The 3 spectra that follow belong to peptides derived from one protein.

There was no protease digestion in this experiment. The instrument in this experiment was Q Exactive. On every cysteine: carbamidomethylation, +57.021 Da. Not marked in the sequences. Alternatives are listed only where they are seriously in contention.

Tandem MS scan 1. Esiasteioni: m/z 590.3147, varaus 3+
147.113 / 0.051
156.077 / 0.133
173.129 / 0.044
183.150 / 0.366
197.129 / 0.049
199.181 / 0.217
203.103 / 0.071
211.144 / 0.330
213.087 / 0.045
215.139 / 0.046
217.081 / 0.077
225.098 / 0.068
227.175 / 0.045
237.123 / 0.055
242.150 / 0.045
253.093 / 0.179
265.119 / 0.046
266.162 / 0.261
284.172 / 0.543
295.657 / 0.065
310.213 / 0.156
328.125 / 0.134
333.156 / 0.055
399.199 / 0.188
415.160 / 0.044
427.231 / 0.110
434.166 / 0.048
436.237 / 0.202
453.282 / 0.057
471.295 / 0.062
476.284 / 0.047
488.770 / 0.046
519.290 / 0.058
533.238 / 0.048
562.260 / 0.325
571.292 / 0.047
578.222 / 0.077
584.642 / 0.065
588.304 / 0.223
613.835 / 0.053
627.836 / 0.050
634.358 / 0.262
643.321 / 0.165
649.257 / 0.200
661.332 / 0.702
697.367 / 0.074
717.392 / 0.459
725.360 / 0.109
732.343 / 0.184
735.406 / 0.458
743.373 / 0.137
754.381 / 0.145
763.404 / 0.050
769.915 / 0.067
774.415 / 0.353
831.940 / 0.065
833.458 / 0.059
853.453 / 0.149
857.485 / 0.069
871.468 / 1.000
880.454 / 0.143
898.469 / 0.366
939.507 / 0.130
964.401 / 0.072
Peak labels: y1 (147.113), y2 (284.172), y3 (399.199), y4 (562.260), y5 (661.332), y6 (774.415), y7 (871.468), y7++ (436.237), b4 (471.295), b5 (634.358), b6 (735.406), b7 (898.469), y2-H2O (266.162), y5-H2O (643.321), y7-H2O (853.453), y7-H2O++ (427.231), b4-H2O (453.282), b6-H2O (717.392), b7-H2O (880.454), parent-NH3+++ (584.642), int. PL-CO (183.150), int. LT-H2O (197.129), int. PL (211.144), int. LT (215.139), int. DH-CO (225.098), int. TY-CO (237.123), int. QL (242.150), int. DH (253.093), int. TY (265.119), int. PLV (310.213), int. PLVYD (588.304), int. PLVYDH (725.360)
Top candidate: KQLTYTYPLVYDHK
Certainty: 99%
Also possible: -

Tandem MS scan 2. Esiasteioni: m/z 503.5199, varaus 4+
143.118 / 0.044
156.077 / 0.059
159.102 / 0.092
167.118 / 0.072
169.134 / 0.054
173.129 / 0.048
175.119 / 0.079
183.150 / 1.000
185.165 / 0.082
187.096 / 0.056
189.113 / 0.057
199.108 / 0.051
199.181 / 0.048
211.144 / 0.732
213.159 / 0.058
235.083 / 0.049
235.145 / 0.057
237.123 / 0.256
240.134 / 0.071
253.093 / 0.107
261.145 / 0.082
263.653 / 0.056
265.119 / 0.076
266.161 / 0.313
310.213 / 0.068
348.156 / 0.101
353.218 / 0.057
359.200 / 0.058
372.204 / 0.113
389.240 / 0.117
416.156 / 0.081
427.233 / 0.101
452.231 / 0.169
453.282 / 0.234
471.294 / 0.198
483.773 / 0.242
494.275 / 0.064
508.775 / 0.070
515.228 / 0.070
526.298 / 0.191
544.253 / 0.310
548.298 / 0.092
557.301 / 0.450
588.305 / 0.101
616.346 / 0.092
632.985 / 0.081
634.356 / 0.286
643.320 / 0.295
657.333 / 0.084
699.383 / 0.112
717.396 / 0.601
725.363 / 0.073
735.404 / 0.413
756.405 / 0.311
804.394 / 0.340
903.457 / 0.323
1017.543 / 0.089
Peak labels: y2 (261.145), y3 (389.240), y4 (526.298), y4++ (263.653), y6 (804.394), y7 (903.457), y7++ (452.231), y8++ (508.775), y9++ (557.301), b4 (471.294), b5 (634.356), b6 (735.404), y9-H2O++ (548.298), b2-NH3 (240.134), b3-NH3 (353.218), b4-H2O (453.282), b5-H2O (616.346), b6-H2O (717.396), b6-H2O++ (359.200), int. PL-CO (183.150), int. LV-CO (185.165), int. PL (211.144), int. LV (213.159), int. TY-CO (237.123), int. DH (253.093), int. TY (265.119), int. HK (266.161), int. PLV (310.213), int. YDH (416.156), int. DHKL (494.275), int. VYDH (515.228), int. YDHK (544.253), int. PLVYD (588.305), int. PLVYDH (725.363)
Top candidate: KQLTYTYPLVYDHKLE
Certainty: 99%
Also possible: -

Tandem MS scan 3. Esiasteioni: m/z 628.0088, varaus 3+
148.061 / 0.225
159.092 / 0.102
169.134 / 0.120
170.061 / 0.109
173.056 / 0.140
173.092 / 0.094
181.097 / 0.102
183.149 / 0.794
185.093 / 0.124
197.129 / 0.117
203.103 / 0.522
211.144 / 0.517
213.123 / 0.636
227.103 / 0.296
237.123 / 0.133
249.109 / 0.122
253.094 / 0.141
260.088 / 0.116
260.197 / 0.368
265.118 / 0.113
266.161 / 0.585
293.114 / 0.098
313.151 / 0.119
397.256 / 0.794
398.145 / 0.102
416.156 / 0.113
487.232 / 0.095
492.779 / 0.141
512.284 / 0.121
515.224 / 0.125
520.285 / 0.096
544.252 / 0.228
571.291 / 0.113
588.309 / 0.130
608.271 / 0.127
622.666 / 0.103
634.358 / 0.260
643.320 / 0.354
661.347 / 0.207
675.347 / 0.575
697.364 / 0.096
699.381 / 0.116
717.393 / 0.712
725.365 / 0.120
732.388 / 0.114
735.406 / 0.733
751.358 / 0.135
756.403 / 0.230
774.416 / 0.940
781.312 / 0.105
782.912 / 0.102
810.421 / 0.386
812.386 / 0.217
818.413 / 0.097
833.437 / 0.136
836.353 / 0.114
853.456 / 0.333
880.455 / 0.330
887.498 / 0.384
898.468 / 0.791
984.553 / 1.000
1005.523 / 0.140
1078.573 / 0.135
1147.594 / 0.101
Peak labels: y2 (260.197), y3 (397.256), y4 (512.284), y5 (675.347), y6 (774.416), y7 (887.498), y8 (984.553), y8++ (492.779), b5 (634.358), b6 (735.406), b7 (898.468), y6-H2O (756.403), y11-H2O++ (697.364), b6-H2O (717.393), b7-H2O (880.455), int. PL-CO (183.149), int. PL (211.144), int. TY-CO (237.123), int. DH (253.094), int. TY (265.118), int. HK (266.161), int. YDH (416.156), int. VYDH (515.224), int. YDHK (544.252), int. PLVYDH (725.365)
Top candidate: KQLTYTYPLVYDHKL
Certainty: 99%
Also possible: -

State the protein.
Deoxyribonuclease-2-alpha (Dnase2, P56542, Mus musculus).

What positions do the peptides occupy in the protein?
KQLTYTYPLVYDHK (174-187), KQLTYTYPLVYDHKL (174-188), KQLTYTYPLVYDHKLE (174-189).

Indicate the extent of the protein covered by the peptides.
Of 353 residues, they cover 16 (5%).